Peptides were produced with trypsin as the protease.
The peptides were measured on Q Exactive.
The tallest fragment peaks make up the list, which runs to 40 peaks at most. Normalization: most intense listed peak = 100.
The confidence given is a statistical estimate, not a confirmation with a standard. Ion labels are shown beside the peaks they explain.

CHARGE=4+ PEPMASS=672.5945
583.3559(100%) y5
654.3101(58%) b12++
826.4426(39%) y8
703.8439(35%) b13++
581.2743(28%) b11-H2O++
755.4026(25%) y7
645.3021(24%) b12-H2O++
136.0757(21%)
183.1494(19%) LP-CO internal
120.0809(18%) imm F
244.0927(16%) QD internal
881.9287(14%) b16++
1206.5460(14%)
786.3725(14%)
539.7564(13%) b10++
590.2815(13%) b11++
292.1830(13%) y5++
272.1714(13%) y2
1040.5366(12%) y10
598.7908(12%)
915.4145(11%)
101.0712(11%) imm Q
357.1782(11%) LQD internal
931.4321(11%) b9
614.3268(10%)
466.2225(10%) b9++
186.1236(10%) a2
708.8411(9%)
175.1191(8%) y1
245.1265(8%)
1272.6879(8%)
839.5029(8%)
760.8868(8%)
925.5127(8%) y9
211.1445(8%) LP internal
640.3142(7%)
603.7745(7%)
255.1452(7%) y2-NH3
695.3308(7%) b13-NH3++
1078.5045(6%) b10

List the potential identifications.
NVVHHSAGEFTQVLQDVAGDPTLPR [99%]